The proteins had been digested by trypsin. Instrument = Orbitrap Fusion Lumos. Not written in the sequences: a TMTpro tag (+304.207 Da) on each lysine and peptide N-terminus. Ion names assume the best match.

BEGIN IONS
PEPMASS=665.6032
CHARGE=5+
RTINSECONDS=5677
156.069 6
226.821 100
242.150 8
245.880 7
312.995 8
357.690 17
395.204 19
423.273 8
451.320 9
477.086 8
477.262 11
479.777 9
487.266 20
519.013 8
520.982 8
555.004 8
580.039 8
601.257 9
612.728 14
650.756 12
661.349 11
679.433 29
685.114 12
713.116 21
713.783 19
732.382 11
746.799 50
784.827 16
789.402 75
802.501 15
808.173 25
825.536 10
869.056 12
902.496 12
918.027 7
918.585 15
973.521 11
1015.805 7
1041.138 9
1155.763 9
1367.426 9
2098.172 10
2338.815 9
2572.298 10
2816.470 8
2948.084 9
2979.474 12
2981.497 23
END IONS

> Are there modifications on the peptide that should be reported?
Nope.

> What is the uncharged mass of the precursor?
First m/z − 1.00728, then × 5: 3322.980 Da.

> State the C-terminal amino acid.
That is arginine (R).

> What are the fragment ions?
825.536 y9²⁺; 869.056 y10²⁺; 918.585 y11²⁺; 612.728 y11³⁺; 679.433 y13³⁺; 713.116 y14³⁺; 746.799 y15³⁺; 808.173 y17³⁺; 477.262 b2; 661.349 b4; 732.382 b5; 789.402 b6; 902.496 b7; 973.521 b8; 242.150 int AGI

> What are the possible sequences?
1. DGPSAGIALTTSIVSAIMKVPVKR (confidence 0.99)

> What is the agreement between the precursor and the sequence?
That is an error of -1.1 ppm, since the calculated m/z is 665.6039.

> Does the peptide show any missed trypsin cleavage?
2 missed: after K19 and K23.

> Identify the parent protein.
Lon protease (lon, Q6MH16), residues 705 to 728.